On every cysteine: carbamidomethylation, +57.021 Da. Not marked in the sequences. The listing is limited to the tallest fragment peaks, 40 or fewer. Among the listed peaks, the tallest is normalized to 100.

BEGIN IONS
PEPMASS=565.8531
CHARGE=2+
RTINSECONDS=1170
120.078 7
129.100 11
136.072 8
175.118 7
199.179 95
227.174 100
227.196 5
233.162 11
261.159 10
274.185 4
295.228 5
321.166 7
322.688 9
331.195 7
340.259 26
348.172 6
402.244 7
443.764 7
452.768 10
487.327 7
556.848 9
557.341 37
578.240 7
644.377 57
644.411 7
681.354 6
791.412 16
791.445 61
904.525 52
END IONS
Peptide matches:
  LLLFSPSVVR: secure
PTMs: none
Formula: C54H91N13O13
Monoisotopic mass: 1129.6859 Da
Mass error: +5.1 ppm
Share of listed intensity explained: 84%
Cleavages seen: 6 of 9
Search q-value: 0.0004
Precursor neutral mass: 1129.692 Da
Stretches of unproven order: P6-V8
Peak identities: 175.118 (y1) | 199.179 (a2) | 227.174 (b2) | 233.162 (int LF-CO) | 261.159 (int LF) | 274.185 (y2) | 322.688 (y6(2+)) | 340.259 (b3) | 443.764 (y8-H2O(2+)) | 452.768 (y8(2+)) | 487.327 (b4) | 556.848 (precursor-H2O(2+)) | 557.341 (y5) | 644.377 (y6) | 791.445 (y7) | 904.525 (y8)

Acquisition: Digestion protease: trypsin. The spectra were recorded with HCD fragmentation.